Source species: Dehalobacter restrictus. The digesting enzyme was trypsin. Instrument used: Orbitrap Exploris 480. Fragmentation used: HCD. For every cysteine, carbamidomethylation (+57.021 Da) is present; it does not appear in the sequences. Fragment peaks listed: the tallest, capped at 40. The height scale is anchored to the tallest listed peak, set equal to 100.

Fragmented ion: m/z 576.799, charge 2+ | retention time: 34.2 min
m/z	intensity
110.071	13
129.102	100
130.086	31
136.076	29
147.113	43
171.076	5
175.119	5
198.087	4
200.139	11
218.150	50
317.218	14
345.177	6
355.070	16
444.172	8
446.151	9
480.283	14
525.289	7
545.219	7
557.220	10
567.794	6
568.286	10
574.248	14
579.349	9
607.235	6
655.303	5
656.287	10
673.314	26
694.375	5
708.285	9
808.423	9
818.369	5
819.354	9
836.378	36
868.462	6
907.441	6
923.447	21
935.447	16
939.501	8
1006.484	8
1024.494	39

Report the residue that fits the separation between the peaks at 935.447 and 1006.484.
The difference is 71.037, which corresponds to alanine (A), residue mass 71.037.

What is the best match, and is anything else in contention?
- KTDNDVYVAK (99%)

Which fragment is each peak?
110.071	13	unknown
129.102	100	y1-H2O
130.086	31	y1-NH3
136.076	29	imm(Y)
147.113	43	y1
171.076	5	unknown
175.119	5	unknown
198.087	4	unknown
200.139	11	y2-H2O
218.150	50	y2
317.218	14	y3
345.177	6	b3
355.070	16	unknown
444.172	8	DNDV internal
446.151	9	TDND internal
480.283	14	y4
525.289	7	unknown
545.219	7	unknown
557.220	10	b5-NH3
567.794	6	precursor-H2O++
568.286	10	precursor-NH3++
574.248	14	b5
579.349	9	y5
607.235	6	unknown
655.303	5	b6-H2O
656.287	10	b6-NH3
673.314	26	b6
694.375	5	y6
708.285	9	unknown
808.423	9	y7
818.369	5	b7-H2O
819.354	9	b7-NH3
836.378	36	b7
868.462	6	unknown
907.441	6	unknown
923.447	21	y8
935.447	16	b8
939.501	8	unknown
1006.484	8	b9
1024.494	39	y9

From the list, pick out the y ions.
y1, y2, y3, y4, y5, y6, y7, y8 and y9.

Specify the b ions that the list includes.
b3, b5, b6, b7, b8 and b9.

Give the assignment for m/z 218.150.
The ion observed at m/z 218.150 is y2. It represents the last 2 residues (AK), charge 1+.

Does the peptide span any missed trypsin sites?
The count is 1, after K1.